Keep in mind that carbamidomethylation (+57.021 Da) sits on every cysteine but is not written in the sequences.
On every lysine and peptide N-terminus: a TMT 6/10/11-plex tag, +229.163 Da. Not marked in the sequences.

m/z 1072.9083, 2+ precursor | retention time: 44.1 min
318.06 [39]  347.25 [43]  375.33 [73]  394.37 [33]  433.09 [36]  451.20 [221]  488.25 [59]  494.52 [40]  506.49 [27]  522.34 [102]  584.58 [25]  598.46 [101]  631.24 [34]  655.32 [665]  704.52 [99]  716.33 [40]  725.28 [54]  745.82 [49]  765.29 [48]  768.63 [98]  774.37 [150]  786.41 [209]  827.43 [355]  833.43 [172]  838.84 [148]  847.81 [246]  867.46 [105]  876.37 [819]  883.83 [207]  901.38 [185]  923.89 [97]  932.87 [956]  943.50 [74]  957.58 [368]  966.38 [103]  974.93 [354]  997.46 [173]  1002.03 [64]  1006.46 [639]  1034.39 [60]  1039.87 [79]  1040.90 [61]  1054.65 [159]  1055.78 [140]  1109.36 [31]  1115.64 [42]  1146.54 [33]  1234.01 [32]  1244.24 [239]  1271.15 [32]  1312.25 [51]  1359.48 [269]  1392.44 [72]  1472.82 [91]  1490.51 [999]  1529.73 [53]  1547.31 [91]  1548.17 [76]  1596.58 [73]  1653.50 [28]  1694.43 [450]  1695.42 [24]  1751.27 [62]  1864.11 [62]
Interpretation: EESEES[+79.9663]DEDMGFGLFD, probability 99%
Monoisotopic mass: 2143.8020 Da | Precursor mass error: +0.0 ppm | Intensity explained: 42% | Bond coverage: 9 of 15 | Precursor neutral mass: 2143.802 Da | Residues the ladder does not order: E1-E2, S3-E4, S6-E8, L14-D16
Identified fragments: 394.37 (y3) | 451.20 (y4) | 488.25 (b2) | 598.46 (y5) | 655.32 (y6) | 704.52 (b4) | 786.41 (y7) | 827.43 (b13-H3PO4++) | 833.43 (b5) | 901.38 (y8) | 957.58 (b15-H3PO4++) | 1146.54 (b8-H3PO4) | 1359.48 (b9) | 1392.44 (b10-H3PO4) | 1490.51 (b10) | 1596.58 (b12-H3PO4) | 1653.50 (b13-H3PO4) | 1694.43 (b12) | 1695.42 (b12 iso1)

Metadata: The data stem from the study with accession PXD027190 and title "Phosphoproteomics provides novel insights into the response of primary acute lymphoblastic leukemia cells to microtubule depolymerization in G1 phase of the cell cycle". The biological material was derived from Homo sapiens. The study asks which protein expression and phosphorylation changes follow microtubule depolymerization by vincristine in G1-phase primary acute lymphoblastic leukemia cells. Elutriated G1 cells were treated with vehicle or vincristine for 12 h, with or without palbociclib pretreatment to block death induction, in biological triplicate and measured by TMT-multiplexed phosphoproteomics and total proteomics. Recorded for this sample: strain: ALL-5 primary acute lymphoblastic leukemia cells; material: cells (G1 phase, elutriated); health: acute lymphoblastic leukemia; medium: Iscove's Modified Dulbecco's Medium with supplements; extract: phosphopeptide enriched (TiO2 and Fe-NTA). Proteins were subjected to digestion with trypsin. What were the spectra measured on? Orbitrap Fusion Lumos. Low-resolution MS/MS; allow 0.5 m/z on fragment masses.